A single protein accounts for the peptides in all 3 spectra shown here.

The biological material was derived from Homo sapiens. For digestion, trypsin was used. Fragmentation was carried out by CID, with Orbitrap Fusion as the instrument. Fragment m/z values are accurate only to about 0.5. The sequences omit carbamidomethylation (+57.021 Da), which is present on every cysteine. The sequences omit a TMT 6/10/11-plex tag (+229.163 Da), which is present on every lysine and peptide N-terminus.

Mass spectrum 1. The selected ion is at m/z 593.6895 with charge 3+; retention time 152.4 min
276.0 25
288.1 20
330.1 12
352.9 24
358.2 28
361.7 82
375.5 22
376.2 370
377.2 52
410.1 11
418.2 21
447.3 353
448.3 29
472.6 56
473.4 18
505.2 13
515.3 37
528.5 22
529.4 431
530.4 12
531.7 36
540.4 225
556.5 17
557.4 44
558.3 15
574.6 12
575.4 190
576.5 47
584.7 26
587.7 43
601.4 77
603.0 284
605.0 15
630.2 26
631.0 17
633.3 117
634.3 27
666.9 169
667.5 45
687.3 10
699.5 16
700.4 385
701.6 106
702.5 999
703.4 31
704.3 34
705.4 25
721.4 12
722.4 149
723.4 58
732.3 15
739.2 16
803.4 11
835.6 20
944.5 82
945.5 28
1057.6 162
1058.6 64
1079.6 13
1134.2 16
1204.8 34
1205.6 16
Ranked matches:
- QSGVVPFIFQAK (0.99)
Annotation:
ion	m/z
b(1)	358.2
y(4)^2	361.7
y(1)	376.2
y(1) iso1	377.2
y(5)^2	418.2
y(2)	447.3
y(2) iso1	448.3
b(8)^2	529.4
y(7)^2	540.4
y(3)-H2O	557.4
y(3)-H2O iso1	558.3
y(3)	575.4
y(3) iso1	576.5
p-H2O^3	587.7
b(4)	601.4
b(9)^2	603.0
b(10)^2	666.9
b(5)	700.4
b(5) iso1	701.6
b(11)^2	702.5
y(4)	722.4
y(4) iso1	723.4
y(5)	835.6
b(7)	944.5
b(7) iso1	945.5
b(8)	1057.6
b(8) iso1	1058.6
y(7)	1079.6
b(9)	1204.8
b(9) iso1	1205.6

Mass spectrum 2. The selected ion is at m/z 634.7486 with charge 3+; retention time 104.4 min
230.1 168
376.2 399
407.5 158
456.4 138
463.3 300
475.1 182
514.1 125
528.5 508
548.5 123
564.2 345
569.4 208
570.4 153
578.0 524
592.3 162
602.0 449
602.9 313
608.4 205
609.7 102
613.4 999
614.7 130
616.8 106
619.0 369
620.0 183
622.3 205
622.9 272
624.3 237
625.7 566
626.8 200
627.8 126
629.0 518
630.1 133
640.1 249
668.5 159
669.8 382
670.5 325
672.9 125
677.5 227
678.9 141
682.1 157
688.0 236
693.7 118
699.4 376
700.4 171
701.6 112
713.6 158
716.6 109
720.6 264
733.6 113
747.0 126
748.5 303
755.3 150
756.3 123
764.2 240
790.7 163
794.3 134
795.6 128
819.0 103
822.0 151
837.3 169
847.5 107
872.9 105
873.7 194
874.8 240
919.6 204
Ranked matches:
- IKNLQVALTSK (0.99)
Annotation:
ion	m/z
y(1)	376.2
y(2)	463.3
b(5)^2	528.5
y(3)	564.2
b(6)^2	578.0
y(9)^2	602.0
b(7)^2	613.4
p-H2O^3	629.0
b(8)^2	669.8
y(4)	677.5
b(9)^2	720.6
y(5)	748.5
b(10)^2	764.2
y(6)	847.5

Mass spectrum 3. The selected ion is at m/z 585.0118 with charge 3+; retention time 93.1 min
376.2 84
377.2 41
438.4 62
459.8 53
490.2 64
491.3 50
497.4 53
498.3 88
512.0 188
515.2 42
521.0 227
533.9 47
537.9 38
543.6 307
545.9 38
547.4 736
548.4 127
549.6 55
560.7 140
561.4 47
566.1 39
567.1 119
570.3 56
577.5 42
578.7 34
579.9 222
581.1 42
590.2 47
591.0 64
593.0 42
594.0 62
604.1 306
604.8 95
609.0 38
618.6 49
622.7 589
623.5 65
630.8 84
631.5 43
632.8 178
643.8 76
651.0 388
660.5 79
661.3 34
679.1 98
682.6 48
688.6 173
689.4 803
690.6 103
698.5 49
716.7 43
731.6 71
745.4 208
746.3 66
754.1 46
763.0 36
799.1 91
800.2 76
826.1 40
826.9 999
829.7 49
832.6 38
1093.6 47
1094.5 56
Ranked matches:
- RSSIMAFAIGNK (0.95)
Annotation:
ion	m/z
y(1)	376.2
b(6)^2	438.4
b(7)^2	512.0
y(3)	547.4
y(3) iso1	548.4
b(9)^2	604.1
b(10)^2	632.8
y(4)	660.5
b(11)^2	689.4
y(5)	731.6
b(8)	1093.6

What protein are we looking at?
Collagen alpha-3(VI) chain (COL6A3, P12111).